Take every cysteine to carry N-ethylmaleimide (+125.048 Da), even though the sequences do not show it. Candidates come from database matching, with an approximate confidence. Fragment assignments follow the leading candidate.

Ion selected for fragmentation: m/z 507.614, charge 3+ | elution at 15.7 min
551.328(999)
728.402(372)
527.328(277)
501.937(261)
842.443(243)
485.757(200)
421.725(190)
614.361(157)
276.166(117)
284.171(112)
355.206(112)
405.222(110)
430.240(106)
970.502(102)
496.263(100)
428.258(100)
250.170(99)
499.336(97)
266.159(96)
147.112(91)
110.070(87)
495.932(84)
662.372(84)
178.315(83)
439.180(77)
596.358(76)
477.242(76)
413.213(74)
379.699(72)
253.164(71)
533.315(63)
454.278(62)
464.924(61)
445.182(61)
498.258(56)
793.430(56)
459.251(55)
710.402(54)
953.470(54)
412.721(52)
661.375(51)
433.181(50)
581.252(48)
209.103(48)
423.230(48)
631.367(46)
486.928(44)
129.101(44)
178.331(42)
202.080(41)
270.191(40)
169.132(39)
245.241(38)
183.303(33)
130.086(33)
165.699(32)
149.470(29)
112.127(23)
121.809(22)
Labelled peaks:
| m/z | ion |
|---|---|
| 147.112 | y1 +K |
| 284.171 | y2 +H |
| 355.206 | y3 +A |
| 454.278 | y4 +V |
| 551.328 | y5 +P |
| 276.166 | y5²⁺ |
| 793.430 | y7 +NQ |
| 270.191 | b2 +IR |
| 428.258 | b4 +TG |
| 527.328 | b5 +V |
| 614.361 | b6 +S |
| 728.402 | b7 +N |
| 842.443 | b8 +N |
| 421.725 | b8²⁺ |
| 970.502 | b9 +Q |
| 485.757 | b9²⁺ |
| 129.101 | y1-H2O |
| 130.086 | y1-NH3 |
| 266.159 | y2-H2O |
| 253.164 | b2-NH3 |
| 412.721 | b8-H2O²⁺ |
| 413.213 | b8-NH3²⁺ |
| 953.470 | b9-NH3 |
| 477.242 | b9-NH3²⁺ |
| 499.336 | a5 |
| 501.937 | precursor-NH3³⁺ |
| 202.080 | internal-SN |
| 209.103 | internal-AH |
| 405.222 | internal-PVAH |
| 110.070 | imm(H) |
What it could be:
1. IRTGVSNNQPVAHK 0.99
Modified residues: none
Elemental formula: C64H109N23O20
Theoretical neutral mass: 1519.8219 Da
Matched intensity: 72%
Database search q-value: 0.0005
Order not fixed by the main ion series: I1-R2, T3-G4

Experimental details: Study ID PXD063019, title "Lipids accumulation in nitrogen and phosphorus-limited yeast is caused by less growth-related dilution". The study's record names Yarrowia lipolytica and Rhodotorula toruloides. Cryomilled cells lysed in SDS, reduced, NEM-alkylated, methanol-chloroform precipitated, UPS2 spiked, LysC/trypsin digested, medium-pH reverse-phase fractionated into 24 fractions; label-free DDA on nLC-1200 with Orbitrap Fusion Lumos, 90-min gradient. Sample conditions: strain: IFO0880; material: cells; method: label-free data-dependent acquisition, Orbitrap Fusion Lumos. Proteolysis: trypsin. The spectra were recorded with HCD fragmentation.